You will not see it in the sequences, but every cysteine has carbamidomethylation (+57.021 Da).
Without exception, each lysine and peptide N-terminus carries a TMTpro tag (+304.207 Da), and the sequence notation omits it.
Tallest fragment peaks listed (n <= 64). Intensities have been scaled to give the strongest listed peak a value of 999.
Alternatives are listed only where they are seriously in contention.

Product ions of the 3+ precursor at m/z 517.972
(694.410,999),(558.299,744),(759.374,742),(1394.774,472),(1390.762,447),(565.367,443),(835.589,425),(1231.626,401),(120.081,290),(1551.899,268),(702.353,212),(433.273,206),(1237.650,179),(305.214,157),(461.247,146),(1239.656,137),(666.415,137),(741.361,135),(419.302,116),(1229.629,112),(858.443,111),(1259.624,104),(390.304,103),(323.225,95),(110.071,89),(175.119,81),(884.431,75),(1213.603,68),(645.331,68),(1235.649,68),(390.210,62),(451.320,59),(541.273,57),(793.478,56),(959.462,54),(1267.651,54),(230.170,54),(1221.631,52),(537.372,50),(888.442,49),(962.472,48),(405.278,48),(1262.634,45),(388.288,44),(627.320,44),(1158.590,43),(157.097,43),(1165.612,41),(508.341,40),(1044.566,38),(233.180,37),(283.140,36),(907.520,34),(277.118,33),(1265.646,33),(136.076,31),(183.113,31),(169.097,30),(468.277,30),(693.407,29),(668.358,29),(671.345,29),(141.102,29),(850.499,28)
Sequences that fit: no peptide assigned
Observed mass: 1550.894 Da

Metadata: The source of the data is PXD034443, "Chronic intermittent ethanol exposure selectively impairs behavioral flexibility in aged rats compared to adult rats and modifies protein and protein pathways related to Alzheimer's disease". organism=Rattus norvegicus. Sample conditions: material: hippocampus; time: aged (70 weeks old at start); tmt mix: ethanol gavage and water gavage rats; fraction: 9. The peptides come from proteins digested with trypsin. Source instrument: Q Exactive HF.